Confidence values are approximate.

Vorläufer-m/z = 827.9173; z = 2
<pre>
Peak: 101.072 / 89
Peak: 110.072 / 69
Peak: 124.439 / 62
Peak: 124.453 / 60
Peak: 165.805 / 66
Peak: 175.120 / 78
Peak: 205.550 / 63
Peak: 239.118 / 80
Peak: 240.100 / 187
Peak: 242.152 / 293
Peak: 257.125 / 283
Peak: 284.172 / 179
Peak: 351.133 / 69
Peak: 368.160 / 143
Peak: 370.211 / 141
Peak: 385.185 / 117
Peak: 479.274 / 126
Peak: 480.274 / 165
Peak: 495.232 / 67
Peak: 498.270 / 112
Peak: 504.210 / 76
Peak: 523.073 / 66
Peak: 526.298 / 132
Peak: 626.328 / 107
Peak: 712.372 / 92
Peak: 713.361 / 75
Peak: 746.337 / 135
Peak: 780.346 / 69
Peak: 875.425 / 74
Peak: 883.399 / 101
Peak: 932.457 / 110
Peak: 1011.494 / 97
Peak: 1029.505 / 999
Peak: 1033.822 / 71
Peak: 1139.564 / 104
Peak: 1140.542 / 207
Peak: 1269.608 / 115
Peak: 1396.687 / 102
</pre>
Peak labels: Imm-Q at 101.07, Imm-H at 110.07, b2 at 242.15, internal-QQ at 257.13, y2 at 284.17, b3 at 370.21, internal-QQQ at 385.19, b4 at 498.27, internal-PGYAD at 504.21, y4 at 526.30, b5 at 626.33, y6 at 712.37, b13-17^2 at 746.34, y7 at 875.43, y8 at 932.46, y9-18 at 1011.49, y9 at 1029.51, y10-18 at 1139.56, y10-17 at 1140.54
Proposed peptides:
  IQQQQPGYADLEHK (very high, 99%)
Bond coverage: 9 of 13 | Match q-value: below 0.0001 | Species: Saccharomyces cerevisiae | Neutral mass: 1653.820 Da | Order not shown by the fragments: I1-Q2, A9-D10, L11-E12, H13-K14

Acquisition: The sample was taken from Saccharomyces cerevisiae. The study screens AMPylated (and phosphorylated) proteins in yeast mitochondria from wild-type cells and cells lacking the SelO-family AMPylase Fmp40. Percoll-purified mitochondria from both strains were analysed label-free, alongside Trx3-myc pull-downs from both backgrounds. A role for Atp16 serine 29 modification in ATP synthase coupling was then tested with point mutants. Sample details: material: mitochondria; genotype: wild type; method: Orbitrap Exploris 480, DDA positive mode. The digestion used trypsin. Frag. method: HCD.